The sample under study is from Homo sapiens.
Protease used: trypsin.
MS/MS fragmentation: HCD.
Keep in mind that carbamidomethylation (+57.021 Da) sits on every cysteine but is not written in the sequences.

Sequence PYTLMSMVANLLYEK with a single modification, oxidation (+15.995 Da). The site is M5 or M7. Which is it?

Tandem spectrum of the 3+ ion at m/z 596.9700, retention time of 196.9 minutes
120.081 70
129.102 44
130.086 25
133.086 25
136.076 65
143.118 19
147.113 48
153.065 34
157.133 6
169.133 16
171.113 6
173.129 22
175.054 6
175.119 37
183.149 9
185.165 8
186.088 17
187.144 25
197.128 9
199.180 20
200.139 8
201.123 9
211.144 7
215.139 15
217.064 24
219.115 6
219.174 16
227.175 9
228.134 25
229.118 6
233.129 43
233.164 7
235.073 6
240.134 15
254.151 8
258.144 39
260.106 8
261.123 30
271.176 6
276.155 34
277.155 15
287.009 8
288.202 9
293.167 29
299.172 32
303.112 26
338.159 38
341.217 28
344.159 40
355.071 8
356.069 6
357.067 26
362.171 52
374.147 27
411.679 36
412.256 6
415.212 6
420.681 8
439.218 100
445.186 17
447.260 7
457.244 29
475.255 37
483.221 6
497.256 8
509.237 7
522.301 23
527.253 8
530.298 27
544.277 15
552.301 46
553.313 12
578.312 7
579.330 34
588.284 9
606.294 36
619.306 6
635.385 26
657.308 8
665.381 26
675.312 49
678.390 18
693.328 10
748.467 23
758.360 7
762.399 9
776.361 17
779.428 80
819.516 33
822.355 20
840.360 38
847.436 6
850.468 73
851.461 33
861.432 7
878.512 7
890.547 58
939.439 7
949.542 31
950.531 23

The modified site is M7, giving PYTLMSM(ox)VANLLYEK. Compatible with b5+ at 606.294 and b6+ at 693.328: M7. Not compatible: M5.

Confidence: fairly high
Annotated peaks:
147.113 → y1+
276.155 → y2+
439.218 → y3+
552.301 → y4+
665.381 → y5+
779.428 → y6+
850.468 → y7+
949.542 → y8+
261.123 → b2+
362.171 → b3+
475.255 → b4+
606.294 → b5+
693.328 → b6+
840.360 → b7+
939.439 → b8+
129.102 → y1-H2O+
130.086 → y1-NH3+
258.144 → y2-H2O+
762.399 → y6-NH3+
344.159 → b3-H2O+
457.244 → b4-H2O+
588.284 → b5-H2O+
675.312 → b6-H2O+
776.361 → b7-CH4SO+
822.355 → b7-H2O+
233.129 → a2+
447.260 → a4+
143.118 → int. VA-CO
171.113 → int. VA
186.088 → int. AN
187.144 → int. TL-CO
197.128 → int. TL-H2O
199.180 → int. LL-CO
200.139 → int. NL-CO
215.139 → int. TL
217.064 → int. SM(ox)-H2O
227.175 → int. LL
228.134 → int. NL
235.073 → int. SM(ox)
277.155 → int. LY
299.172 → int. ANL
341.217 → int. NLL
412.256 → int. ANLL
136.076 → Imm-Y